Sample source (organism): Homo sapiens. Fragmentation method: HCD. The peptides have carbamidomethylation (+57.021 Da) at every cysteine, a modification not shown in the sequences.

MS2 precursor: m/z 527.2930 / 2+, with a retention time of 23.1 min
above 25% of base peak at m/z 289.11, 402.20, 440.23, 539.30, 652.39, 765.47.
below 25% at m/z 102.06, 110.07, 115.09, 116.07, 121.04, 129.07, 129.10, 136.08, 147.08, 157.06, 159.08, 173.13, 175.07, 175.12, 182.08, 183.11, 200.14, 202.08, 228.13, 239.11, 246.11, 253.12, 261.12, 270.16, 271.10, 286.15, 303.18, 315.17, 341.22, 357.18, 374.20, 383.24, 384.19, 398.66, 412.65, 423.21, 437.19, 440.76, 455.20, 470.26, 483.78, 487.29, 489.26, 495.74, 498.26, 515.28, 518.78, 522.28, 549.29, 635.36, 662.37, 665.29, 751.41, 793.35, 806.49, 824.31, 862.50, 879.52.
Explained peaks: Imm-H 110.07 | a2 147.08 | b2-H2O 157.06 | b2 175.07 | y1 175.12 | internal-NL-CO 200.14 | internal-SN 202.08 | internal-NL 228.13 | a3 261.12 | y4++ 270.16 | b3-H2O 271.10 | y2-NH3 286.15 | b3 289.11 | y2 303.18 | internal-SNL 315.17 | internal-NLI 341.22 | a4 374.20 | y6++ 383.24 | b4-H2O 384.19 | b4 402.20 | y3-NH3 423.21 | y3 440.23 | y8++ 483.78 | a5 487.29 | b5 515.28 | prec-NH3++ 518.78 | y4-NH3 522.28 | y4 539.30 | y5-NH3 635.36 | y5 652.39 | b7 751.41 | y6 765.47 | y7-NH3 862.50 | y7 879.52
Proposed sequence: SSNLIVHQR
Reliability: leaning, 80%
Not ruled out: SSNLLVHQR [doubtful, 15%]
These differ only by I and L, which have the same mass.